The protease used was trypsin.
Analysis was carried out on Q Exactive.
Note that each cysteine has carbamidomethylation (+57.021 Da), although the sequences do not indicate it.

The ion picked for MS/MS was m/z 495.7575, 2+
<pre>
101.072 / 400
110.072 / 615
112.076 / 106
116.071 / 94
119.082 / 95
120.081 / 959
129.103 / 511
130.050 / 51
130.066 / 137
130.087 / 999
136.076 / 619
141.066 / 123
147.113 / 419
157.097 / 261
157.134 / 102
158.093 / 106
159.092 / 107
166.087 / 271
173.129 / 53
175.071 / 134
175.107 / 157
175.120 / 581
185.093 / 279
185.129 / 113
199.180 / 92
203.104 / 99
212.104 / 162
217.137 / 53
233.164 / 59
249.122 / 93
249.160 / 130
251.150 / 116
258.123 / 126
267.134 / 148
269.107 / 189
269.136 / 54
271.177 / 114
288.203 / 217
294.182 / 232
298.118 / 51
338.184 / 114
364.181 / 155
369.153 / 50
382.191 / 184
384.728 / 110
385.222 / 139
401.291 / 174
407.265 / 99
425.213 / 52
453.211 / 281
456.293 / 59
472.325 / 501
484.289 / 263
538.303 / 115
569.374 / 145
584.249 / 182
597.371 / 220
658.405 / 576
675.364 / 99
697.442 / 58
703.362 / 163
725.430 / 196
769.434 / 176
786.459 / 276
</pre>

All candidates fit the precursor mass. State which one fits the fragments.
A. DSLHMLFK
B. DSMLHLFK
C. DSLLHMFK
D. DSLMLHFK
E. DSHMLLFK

DSLHMLFK, candidate A.

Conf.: very strong
Identified fragments:
| m/z | ion |
|---|---|
| 147.113 | y1 |
| 294.182 | y2 |
| 407.265 | y3 |
| 538.303 | y4 |
| 675.364 | y5 |
| 338.184 | y5²⁺ |
| 453.211 | b4 |
| 584.249 | b5 |
| 129.103 | y1-H2O |
| 130.087 | y1-NH3 |
| 175.071 | a2 |
| 425.213 | a4 |
| 382.191 | internal LHM |
| 110.072 | Imm-H |
| 120.081 | Imm-F |